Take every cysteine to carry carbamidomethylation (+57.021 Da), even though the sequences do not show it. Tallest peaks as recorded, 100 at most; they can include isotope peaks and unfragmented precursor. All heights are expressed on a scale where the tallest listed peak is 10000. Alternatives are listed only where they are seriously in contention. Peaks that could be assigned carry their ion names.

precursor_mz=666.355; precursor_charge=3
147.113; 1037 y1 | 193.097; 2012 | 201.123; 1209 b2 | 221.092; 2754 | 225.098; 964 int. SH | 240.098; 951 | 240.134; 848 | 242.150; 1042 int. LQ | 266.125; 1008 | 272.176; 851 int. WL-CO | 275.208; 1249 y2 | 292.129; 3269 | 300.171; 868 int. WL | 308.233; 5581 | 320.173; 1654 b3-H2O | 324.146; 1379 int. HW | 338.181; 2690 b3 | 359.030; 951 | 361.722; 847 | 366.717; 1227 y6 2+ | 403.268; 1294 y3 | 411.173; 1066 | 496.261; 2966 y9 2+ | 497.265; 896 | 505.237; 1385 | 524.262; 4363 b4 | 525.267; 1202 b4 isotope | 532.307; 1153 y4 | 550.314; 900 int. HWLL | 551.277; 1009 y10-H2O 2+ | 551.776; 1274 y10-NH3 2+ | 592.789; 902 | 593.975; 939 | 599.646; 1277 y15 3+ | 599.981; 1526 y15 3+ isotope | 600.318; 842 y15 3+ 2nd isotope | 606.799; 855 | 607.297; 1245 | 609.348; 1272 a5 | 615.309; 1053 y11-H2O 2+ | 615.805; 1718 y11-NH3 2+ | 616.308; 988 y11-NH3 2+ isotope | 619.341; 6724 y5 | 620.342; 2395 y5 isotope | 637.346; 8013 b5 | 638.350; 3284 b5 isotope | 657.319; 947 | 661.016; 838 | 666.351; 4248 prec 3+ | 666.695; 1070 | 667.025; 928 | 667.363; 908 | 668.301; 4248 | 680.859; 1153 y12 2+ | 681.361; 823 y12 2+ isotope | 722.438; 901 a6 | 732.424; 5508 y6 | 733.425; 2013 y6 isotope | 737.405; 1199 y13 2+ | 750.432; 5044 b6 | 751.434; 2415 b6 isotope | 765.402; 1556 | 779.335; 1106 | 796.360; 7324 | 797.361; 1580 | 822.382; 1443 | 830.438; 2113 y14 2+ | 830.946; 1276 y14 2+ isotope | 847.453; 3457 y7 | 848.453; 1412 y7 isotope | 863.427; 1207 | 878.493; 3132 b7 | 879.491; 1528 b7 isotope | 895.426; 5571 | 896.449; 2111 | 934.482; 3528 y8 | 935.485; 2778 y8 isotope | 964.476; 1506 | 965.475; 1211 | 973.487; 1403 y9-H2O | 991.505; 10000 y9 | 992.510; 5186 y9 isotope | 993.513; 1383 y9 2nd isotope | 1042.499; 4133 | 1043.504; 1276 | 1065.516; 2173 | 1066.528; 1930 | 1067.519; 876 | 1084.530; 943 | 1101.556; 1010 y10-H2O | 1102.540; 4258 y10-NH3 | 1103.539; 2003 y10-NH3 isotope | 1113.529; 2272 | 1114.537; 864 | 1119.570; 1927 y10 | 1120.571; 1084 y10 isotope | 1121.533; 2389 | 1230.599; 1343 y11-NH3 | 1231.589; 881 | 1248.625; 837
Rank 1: ISHWLLQQGSDLSEQKK
Confidence in the match: confident, 99%
Modifications: none
Matched intensity: 63%
Bonds covered: 15 of 16
Protein: Homeobox-containing protein 1 (HMBOX1, Q6NT76)
Residues: 202-218
Taxon: Homo sapiens
Order not shown by the fragments: I1-S2

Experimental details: Origin (species): Homo sapiens. Conditions of this sample: strain: U2OS; treatment: untreated; time: 0 h; extract: His10-SUMO-2 conjugate purification (denaturing). Enzymatic digestion was performed using trypsin. MS2 fragmentation method: HCD.